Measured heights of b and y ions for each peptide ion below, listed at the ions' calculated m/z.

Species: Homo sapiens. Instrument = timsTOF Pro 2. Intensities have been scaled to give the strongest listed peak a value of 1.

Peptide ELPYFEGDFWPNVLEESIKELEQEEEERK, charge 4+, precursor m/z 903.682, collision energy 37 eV
BEGIN PEAKS
1164.582 / 1.00 y19(2+)
888.437 / 0.75 y14(2+)
561.299 / 0.65 y4
952.958 / 0.59 y15(2+)
1116.056 / 0.59 y18(2+)
243.134 / 0.59 b2
951.409 / 0.57 b8
303.214 / 0.56 y2
340.187 / 0.53 b3
690.342 / 0.52 y5
1098.478 / 0.50 b9
650.318 / 0.45 b5
836.383 / 0.37 b7
779.361 / 0.33 b6
503.250 / 0.32 b4
947.443 / 0.31 y7
1009.500 / 0.29 y16(2+)
END PEAKS

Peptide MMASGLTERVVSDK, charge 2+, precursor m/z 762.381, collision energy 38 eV
BEGIN PEAKS
448.240 / 1.00 y4
1261.675 / 0.76 y12
349.172 / 0.74 y3
421.157 / 0.74 b4
1046.584 / 0.70 y9
1190.638 / 0.69 y11
547.309 / 0.64 y5
334.125 / 0.61 b3
933.500 / 0.55 y8
692.311 / 0.50 b7
1103.605 / 0.48 y10
263.088 / 0.45 b2
1175.591 / 0.36 b11
591.263 / 0.23 b6
1076.523 / 0.21 b10
END PEAKS

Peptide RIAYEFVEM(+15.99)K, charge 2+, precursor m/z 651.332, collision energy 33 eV
BEGIN PEAKS
879.472 / 1.00 b7
780.404 / 0.71 b6
504.293 / 0.44 b4
633.336 / 0.39 b5
1155.550 / 0.35 b9
1008.515 / 0.29 b8
END PEAKS

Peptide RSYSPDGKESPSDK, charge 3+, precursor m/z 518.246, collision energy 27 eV
BEGIN PEAKS
533.257 / 1.00 y5
424.211 / 0.96 y8(2+)
494.236 / 0.76 b4
554.257 / 0.66 b10(2+)
706.315 / 0.65 b6
703.813 / 0.63 b13(2+)
698.815 / 0.57 y13(2+)
646.299 / 0.55 b12(2+)
382.172 / 0.53 b7(2+)
530.251 / 0.50 y10(2+)
662.299 / 0.45 y6
763.337 / 0.43 b7
847.416 / 0.39 y8
446.220 / 0.30 b8(2+)
446.225 / 0.24 y4
END PEAKS

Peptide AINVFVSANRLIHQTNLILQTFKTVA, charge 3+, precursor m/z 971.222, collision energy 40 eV
BEGIN PEAKS
889.987 / 1.00 b16(2+)
1185.674 / 0.97 b11
1134.645 / 0.93 y20(2+)
299.171 / 0.91 b3
1091.129 / 0.63 y19(2+)
794.441 / 0.60 y7
907.525 / 0.59 y8
418.266 / 0.56 y4
1059.613 / 0.55 b19(2+)
290.171 / 0.51 y3
1174.166 / 0.51 b21(2+)
666.382 / 0.50 y6
1184.179 / 0.50 y21(2+)
644.377 / 0.44 b6
916.489 / 0.40 b9
1364.269 / 0.40 y24(2+)
1003.071 / 0.39 b18(2+)
1020.609 / 0.27 y9
1298.758 / 0.15 b12
1348.783 / 0.14 y12
END PEAKS

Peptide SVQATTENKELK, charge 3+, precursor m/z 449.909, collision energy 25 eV
BEGIN PEAKS
517.280 / 1.00 y9(2+)
581.309 / 0.55 y10(2+)
315.166 / 0.44 b3
861.468 / 0.34 y7
431.237 / 0.28 y7(2+)
760.420 / 0.28 y6
481.761 / 0.28 y8(2+)
517.334 / 0.27 y4
631.377 / 0.26 y5
1033.552 / 0.26 y9
389.239 / 0.24 y3
962.515 / 0.19 y8
260.197 / 0.17 y2
END PEAKS

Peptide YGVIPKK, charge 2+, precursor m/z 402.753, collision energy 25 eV
BEGIN PEAKS
641.434 / 1.00 y6
372.261 / 0.53 y3
485.345 / 0.41 y4
221.092 / 0.34 b2
320.160 / 0.31 b3
584.413 / 0.25 y5
433.245 / 0.07 b4
END PEAKS

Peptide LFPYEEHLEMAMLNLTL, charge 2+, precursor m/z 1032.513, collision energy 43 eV
BEGIN PEAKS
779.361 / 1.00 b6
1360.624 / 0.98 b11
704.401 / 0.94 y6
1491.665 / 0.80 b12
775.438 / 0.31 y7
233.150 / 0.20 y2
261.160 / 0.13 b2
573.361 / 0.10 y5
END PEAKS

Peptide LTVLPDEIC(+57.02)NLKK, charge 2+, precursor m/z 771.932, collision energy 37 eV
BEGIN PEAKS
775.449 / 1.00 y6
1116.572 / 0.97 y9
427.292 / 0.92 b4
314.207 / 0.79 b3
768.414 / 0.79 b7
275.208 / 0.77 y2
1229.656 / 0.62 y10
662.365 / 0.61 y5
1429.772 / 0.57 y12
1328.724 / 0.43 y11
904.492 / 0.34 y7
END PEAKS

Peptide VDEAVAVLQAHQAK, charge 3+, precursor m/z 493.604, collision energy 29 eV
BEGIN PEAKS
682.363 / 1.00 y6
894.516 / 0.75 y8
795.447 / 0.67 y7
215.103 / 0.62 b2
398.227 / 0.60 y7(2+)
965.553 / 0.56 y9
690.367 / 0.51 y13(2+)
532.814 / 0.43 y10(2+)
632.854 / 0.38 y12(2+)
344.145 / 0.36 b3
483.280 / 0.33 y9(2+)
554.305 / 0.32 y5
797.440 / 0.30 b8
514.251 / 0.30 b5
415.182 / 0.29 b4
568.333 / 0.29 y11(2+)
346.208 / 0.28 y3
447.761 / 0.28 y8(2+)
1135.658 / 0.26 y11
631.330 / 0.25 b12(2+)
483.267 / 0.25 y4
684.356 / 0.22 b7
1064.621 / 0.15 y10
585.288 / 0.07 b6
END PEAKS

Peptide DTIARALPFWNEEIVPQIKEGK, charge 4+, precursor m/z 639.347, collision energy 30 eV
BEGIN PEAKS
799.467 / 1.00 y7
741.425 / 0.66 b7
907.478 / 0.65 y15(2+)
400.237 / 0.62 y7(2+)
985.547 / 0.60 b9
643.338 / 0.59 b11(2+)
635.356 / 0.58 y11(2+)
707.859 / 0.49 b12(2+)
858.951 / 0.43 y14(2+)
628.341 / 0.42 b6
586.317 / 0.41 b10(2+)
449.771 / 0.40 y8(2+)
785.417 / 0.40 y13(2+)
333.177 / 0.37 y3
702.414 / 0.37 y6
1011.620 / 0.36 y9
570.835 / 0.34 y10(2+)
557.304 / 0.31 b5
692.378 / 0.31 y12(2+)
371.216 / 0.29 b7(2+)
506.314 / 0.28 y9(2+)
574.356 / 0.28 y5
1269.705 / 0.24 y11
898.536 / 0.23 y8
461.272 / 0.19 y4
1285.669 / 0.16 b11
419.743 / 0.14 b8(2+)
838.478 / 0.13 b8
1140.662 / 0.08 y10
1171.626 / 0.07 b10
END PEAKS

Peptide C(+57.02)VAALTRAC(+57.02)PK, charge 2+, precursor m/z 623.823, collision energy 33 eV
BEGIN PEAKS
260.106 / 1.00 b2
402.181 / 0.97 b4
515.265 / 0.89 b5
845.466 / 0.89 y7
916.503 / 0.78 y8
987.540 / 0.75 y9
732.382 / 0.71 y6
1086.609 / 0.66 y10
843.451 / 0.53 b8
331.143 / 0.50 b3
1003.481 / 0.43 b9
475.233 / 0.10 y4
END PEAKS

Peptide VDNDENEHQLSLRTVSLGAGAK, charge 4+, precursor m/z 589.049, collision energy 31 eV
BEGIN PEAKS
769.444 / 1.00 y15(2+)
636.885 / 0.78 y13(2+)
700.915 / 0.70 y14(2+)
833.965 / 0.64 y16(2+)
603.346 / 0.40 y7
890.987 / 0.38 y17(2+)
775.863 / 0.32 b13(2+)
580.343 / 0.31 y12(2+)
1013.022 / 0.29 y19(2+)
573.215 / 0.25 b5
480.285 / 0.25 y10(2+)
803.462 / 0.24 y9
403.230 / 0.24 y5
536.827 / 0.24 y11(2+)
275.171 / 0.23 y3
955.508 / 0.22 y18(2+)
875.921 / 0.22 b15(2+)
215.103 / 0.19 b2
402.235 / 0.19 y9(2+)
702.414 / 0.18 y8
826.387 / 0.17 b14(2+)
816.301 / 0.17 b7
444.173 / 0.16 b4
687.258 / 0.16 b6
541.213 / 0.15 b9(2+)
516.314 / 0.15 y6
329.146 / 0.15 b3
1068.519 / 0.14 b20(2+)
346.208 / 0.14 y4
1159.679 / 0.14 y12
1004.490 / 0.13 b18(2+)
919.437 / 0.13 b16(2+)
1400.822 / 0.12 y14
1072.647 / 0.12 y11
953.360 / 0.10 b8
1272.763 / 0.10 y13
959.563 / 0.09 y10
1081.418 / 0.09 b9
END PEAKS

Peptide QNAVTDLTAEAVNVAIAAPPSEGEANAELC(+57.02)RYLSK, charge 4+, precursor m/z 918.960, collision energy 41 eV
BEGIN PEAKS
960.960 / 1.00 y17(2+)
413.214 / 0.42 b4
1031.997 / 0.38 y19(2+)
996.478 / 0.37 y18(2+)
826.424 / 0.33 y6
1213.606 / 0.28 b12
1510.732 / 0.26 y13
629.289 / 0.24 b6
1497.754 / 0.22 b15
243.109 / 0.20 b2
1114.537 / 0.18 b11
1124.057 / 0.12 y21(2+)
END PEAKS